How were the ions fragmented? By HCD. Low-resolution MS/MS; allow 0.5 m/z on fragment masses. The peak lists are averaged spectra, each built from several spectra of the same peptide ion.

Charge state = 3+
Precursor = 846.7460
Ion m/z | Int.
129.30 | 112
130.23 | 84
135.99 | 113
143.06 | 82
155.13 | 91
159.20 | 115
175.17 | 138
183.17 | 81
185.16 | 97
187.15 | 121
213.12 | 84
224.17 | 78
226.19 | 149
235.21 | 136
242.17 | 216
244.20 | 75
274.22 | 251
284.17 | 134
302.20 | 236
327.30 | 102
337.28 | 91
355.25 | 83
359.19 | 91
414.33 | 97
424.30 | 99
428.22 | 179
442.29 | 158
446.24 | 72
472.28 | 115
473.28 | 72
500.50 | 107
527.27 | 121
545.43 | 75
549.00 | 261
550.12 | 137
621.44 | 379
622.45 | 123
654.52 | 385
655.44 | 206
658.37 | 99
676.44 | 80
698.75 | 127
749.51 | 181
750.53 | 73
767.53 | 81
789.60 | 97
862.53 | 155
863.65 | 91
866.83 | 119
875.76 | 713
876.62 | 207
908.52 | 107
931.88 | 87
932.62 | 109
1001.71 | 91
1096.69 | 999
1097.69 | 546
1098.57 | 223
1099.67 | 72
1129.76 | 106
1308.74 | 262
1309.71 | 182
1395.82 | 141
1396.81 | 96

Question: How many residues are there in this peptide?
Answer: Number of residues: 22.

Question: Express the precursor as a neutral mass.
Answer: By the relation M = (m/z − 1.00728) × 3, M is 2537.216 Da.

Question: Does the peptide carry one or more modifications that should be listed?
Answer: None to report.

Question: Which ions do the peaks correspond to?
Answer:
175.17,y(1) +R
621.44,y(4) +PWY
749.51,y(5) +Q
862.53,y(6) +L
500.50,y(7)(2+) +H
1096.69,y(8) +P
549.00,y(8)(2+)
1308.74,y(10) +PD
1395.82,y(11) +S
875.76,y(15)(2+)
302.20,b(2) +DW
359.19,b(3) +G
446.24,b(4) +S
545.43,b(5) +V
676.44,b(6) +M
284.17,b(2)-H2O
428.22,b(4)-H2O
527.27,b(5)-H2O
658.37,b(6)-H2O
274.22,a(2)
698.75,y(11)(2+) or y(18)(3+)
789.60,y(13)-H2O(2+) or b(7)
159.20,imm. W
622.45,y(4) M+1
750.53,y(5) M+1
863.65,y(6) M+1
1097.69,y(8) M+1
1309.71,y(10) M+1
1396.81,y(11) M+1

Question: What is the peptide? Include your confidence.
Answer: DWGSVMLPGSLSPDPHLQPWYR (confidence 0.99)